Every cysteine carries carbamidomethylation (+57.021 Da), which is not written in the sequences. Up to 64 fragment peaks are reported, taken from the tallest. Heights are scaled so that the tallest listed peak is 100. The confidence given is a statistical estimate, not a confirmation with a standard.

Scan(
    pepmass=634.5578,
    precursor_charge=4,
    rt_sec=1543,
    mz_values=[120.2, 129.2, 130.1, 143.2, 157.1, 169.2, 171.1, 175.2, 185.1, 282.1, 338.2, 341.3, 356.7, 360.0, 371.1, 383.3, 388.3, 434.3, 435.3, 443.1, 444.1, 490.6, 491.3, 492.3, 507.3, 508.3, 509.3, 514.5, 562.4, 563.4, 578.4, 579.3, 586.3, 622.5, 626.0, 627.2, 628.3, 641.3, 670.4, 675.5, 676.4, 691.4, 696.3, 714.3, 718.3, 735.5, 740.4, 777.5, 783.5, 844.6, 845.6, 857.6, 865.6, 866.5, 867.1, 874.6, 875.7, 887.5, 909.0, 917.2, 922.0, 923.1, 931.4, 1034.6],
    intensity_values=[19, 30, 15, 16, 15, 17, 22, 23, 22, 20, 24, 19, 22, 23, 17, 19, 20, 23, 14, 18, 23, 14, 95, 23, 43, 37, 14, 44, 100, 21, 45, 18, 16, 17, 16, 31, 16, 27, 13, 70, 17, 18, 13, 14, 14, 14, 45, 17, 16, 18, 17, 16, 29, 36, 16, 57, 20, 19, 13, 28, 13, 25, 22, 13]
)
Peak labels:
m/z 175.2: y1
m/z 434.3: y4
m/z 491.3: y5
m/z 562.4: y6
m/z 675.5: y7
m/z 338.2: y7^2+
m/z 845.6: y9
m/z 282.1: b3
m/z 383.3: b4
m/z 641.3: b7
m/z 740.4: b8
m/z 887.5: b9
m/z 874.6: b18^2+
m/z 865.6: b18-H2O^2+
m/z 922.0: b19-H2O^2+
m/z 120.2: imm(F)
m/z 492.3: y5 13C
m/z 563.4: y6 13C
m/z 676.4: y7 13C
Hits:
  GSHTGSNVFM[Oxidation]KPASDGTGIIAGGAMR, probability 98%
Mods: oxidation on M10 | Theoretical neutral mass: 2534.2006 Da | Precursor mass error: +0.6 ppm | Intensity explained: 42% | Backbone bonds with an ion: 12 of 25 | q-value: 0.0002 | From protein: Small ribosomal subunit protein uS5 (rpsE, P57574) | Position in protein: 88-113

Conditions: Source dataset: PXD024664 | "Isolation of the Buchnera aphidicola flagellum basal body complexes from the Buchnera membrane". The origin of the sample is Buchnera aphidicola str. APS (Acyrthosiphon pisum). Experimental condition: strain: APS (symbiont of Acyrthosiphon pisum); material: Buchnera cells isolated from pea aphids; host: Acyrthosiphon pisum line LSR1, 4th instar. Digest: trypsin. Run on Orbitrap Fusion. Expect fragment mass errors of up to 0.5 m/z.